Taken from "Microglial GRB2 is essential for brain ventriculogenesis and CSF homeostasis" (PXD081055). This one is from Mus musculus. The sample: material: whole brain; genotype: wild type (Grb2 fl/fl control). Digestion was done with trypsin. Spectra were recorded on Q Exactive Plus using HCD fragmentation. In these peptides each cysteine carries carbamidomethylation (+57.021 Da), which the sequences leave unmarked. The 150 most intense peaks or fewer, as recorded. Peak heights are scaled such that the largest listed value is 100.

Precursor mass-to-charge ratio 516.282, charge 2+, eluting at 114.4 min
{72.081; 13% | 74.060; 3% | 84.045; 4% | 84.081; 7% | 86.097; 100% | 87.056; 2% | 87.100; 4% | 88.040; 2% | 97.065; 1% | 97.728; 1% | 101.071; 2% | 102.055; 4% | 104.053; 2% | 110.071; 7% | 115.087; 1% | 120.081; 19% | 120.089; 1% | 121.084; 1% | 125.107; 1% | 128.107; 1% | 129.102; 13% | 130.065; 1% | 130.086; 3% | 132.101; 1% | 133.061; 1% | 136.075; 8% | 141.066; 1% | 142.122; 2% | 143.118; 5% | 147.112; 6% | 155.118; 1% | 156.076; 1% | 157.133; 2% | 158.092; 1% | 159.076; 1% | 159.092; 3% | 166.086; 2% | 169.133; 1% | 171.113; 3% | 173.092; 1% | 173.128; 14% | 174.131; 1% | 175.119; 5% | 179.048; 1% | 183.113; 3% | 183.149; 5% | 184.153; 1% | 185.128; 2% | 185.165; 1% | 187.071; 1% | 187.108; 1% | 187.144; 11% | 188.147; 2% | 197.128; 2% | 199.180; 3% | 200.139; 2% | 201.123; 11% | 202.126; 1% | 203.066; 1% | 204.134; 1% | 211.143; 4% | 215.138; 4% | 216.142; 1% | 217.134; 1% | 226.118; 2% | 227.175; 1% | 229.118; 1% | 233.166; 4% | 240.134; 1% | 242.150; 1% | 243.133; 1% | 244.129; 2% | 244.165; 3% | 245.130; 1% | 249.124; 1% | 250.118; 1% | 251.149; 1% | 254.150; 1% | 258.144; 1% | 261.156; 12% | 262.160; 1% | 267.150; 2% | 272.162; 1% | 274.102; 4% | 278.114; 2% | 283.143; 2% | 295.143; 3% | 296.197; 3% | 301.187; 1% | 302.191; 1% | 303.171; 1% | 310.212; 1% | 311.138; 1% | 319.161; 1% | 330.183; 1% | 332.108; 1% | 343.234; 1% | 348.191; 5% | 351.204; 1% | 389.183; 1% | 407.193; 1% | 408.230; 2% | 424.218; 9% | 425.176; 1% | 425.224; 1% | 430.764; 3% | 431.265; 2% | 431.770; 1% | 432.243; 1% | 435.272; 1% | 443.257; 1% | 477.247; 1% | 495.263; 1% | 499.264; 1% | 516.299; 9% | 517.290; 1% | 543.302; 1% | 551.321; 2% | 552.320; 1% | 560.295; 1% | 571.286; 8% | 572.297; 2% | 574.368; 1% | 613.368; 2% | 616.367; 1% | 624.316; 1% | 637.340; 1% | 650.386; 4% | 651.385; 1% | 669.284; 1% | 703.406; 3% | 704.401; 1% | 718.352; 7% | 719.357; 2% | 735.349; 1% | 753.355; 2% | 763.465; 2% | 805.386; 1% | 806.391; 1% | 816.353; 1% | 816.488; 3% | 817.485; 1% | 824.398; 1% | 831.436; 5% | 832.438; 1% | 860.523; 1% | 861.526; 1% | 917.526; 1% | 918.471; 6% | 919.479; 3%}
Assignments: y1 = 147.112, y2 = 261.156, y3 = 424.218, y4 = 571.286, y5 = 718.352, y6 = 831.436, y7 = 918.471, b2 = 201.123, y1-H2O = 129.102, y1-NH3 = 130.086, y2-NH3 = 244.129, y3-NH3 = 407.193, b2-H2O = 183.113, b3-H2O = 296.197, a2 = 173.128, internal YN-CO = 250.118, internal FF-CO = 267.150, internal YN = 278.114, internal FY-CO = 283.143, internal FF = 295.143, internal FY = 311.138, internal SLF-H2O = 330.183, internal SLF = 348.191, internal LFF = 408.230, internal SLFF = 495.263, immonium K-NH3 = 84.081, immonium L/I = 86.097, immonium N = 87.056, immonium F = 120.081, immonium Y = 136.075, immonium L/I isotope = 87.100, immonium F isotope = 121.084, a2 isotope = 174.131, b2 isotope = 202.126, y2 isotope = 262.160, y3 isotope = 425.224, y5 isotope = 719.357, y6 isotope = 832.438, y7 isotope = 919.479
Top hit: ISLFFYNK
Conf.: 99%
Runners-up: none
Intensity explained: 58%
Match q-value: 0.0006
Protein's organism: Mus musculus
Observed mass: 1030.549 Da
Residues the ladder does not order: none